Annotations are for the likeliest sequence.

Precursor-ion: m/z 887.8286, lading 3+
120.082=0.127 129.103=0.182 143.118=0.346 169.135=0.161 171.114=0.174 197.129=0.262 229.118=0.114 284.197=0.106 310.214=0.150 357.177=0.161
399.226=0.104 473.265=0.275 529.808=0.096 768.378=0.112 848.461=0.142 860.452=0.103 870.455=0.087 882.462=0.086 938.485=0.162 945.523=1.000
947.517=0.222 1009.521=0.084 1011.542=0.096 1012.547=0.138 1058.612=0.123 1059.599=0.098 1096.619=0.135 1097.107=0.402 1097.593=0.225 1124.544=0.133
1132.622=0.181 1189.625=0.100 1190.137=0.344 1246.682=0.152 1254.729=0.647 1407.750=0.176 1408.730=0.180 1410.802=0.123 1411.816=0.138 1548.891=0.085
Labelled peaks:
ion	m/z
a2	143.118
int. VP-CO	169.135
b2	171.114
int. VP	197.129
int. LD	229.118
b3	284.197
int. PVL	310.214
int. LDAG	357.177
b4	399.226
y9++	473.265
y10++	529.808
y8	848.461
b9	870.455
y9	945.523
y19++	1011.542
y10	1058.612
y21++	1096.619
y23++	1189.625
y12	1254.729
b14	1407.750
y14	1410.802
y14 M+1	1411.816
Shortlist: {"GLLDAGLTEMLHGVPVLPGTMTLIGR": "very likely"}
Calculated monoisotopic mass: 2660.4394 Da
Mass error: +9.2 ppm
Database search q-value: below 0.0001
Source protein: Tungsten formylmethanofuran dehydrogenase family protein/molybdopterin binding protein (DVU_0175, Q72FN8)
Residues: 454-479
Species: Nitratidesulfovibrio vulgaris
Order not shown by the fragments: G1-L2, G6-L7, T8-E9, M10-H12, G13-V14, P15-V16, G19-R26

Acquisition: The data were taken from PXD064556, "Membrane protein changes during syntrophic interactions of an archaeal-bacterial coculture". Species in the dataset: Nitratidesulfovibrio vulgaris str. Hildenborough and Methanococcus maripaludis S2. Sample details: material: whole cells; medium: CCMA medium, anaerobic, 37 °C; time: stationary phase. Proteins were subjected to digestion with trypsin. Acquired on Orbitrap Exploris 480 with HCD.